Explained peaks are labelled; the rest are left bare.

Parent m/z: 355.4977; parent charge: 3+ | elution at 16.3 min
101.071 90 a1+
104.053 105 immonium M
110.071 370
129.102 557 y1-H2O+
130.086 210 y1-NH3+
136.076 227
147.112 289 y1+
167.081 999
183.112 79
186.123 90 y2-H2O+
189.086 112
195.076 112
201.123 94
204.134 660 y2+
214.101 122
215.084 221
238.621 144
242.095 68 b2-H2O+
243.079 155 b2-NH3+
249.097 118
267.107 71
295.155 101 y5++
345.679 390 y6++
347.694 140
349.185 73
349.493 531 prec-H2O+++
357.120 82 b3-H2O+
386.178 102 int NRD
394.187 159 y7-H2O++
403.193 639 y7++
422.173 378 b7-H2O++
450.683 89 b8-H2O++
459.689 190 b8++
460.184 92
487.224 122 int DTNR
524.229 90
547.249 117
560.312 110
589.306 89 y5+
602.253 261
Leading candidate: QMDTNRDGK (0.99)
Modifications: none; Molecular formula: C40H69N15O17S; Monoisotopic mass: 1063.4717 Da; Precursor mass error: -0.4 ppm; Matched intensity: 59%; Protein: Neurocalcin-delta (NCALD, P61601); Location: 155-163; Observed mass: 1063.471 Da; Order not fixed by the main ion series: Q1-M2, N5-D7

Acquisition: The specimen is from Homo sapiens. Conditions of this sample: material: primary fallopian tube epithelial cells. Cleaved with trypsin. Ion dissociation was performed by HCD.